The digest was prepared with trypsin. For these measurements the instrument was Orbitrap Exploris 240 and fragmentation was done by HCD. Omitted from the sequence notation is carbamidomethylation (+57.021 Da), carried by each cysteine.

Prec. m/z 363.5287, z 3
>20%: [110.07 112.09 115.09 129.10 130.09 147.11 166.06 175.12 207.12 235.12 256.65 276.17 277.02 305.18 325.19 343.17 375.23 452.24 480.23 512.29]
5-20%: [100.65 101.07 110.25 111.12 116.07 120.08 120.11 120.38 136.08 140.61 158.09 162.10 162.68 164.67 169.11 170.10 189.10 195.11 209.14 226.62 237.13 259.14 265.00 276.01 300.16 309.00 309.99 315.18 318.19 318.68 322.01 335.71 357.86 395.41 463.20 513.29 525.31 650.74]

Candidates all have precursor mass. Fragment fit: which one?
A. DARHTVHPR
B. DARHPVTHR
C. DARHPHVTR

Choice C (DARHPHVTR). Matched b and y ions by option: 4 for A, 6 for B and 8 for C.

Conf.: 0.99
Annotated peaks: y(1) +R at 175.12, y(2) +T at 276.17, y(3) +V at 375.23, y(4) +H at 512.29, y(4)²⁺ at 256.65, y(5)²⁺ +P at 305.18, y(8)³⁺ +ARH at 325.19, b(3) +DAR at 343.17, b(4) +H at 480.23, y(1)-NH3 at 158.09, y(2)-NH3 at 259.14, b(4)-NH3 at 463.20, a(3) at 315.18, a(4) at 452.24, int(HP-CO) at 207.12, int(HV-CO) at 209.14, int(HP) at 235.12, int(HV) at 237.13, H immonium at 110.07, R-NH3 immonium at 112.09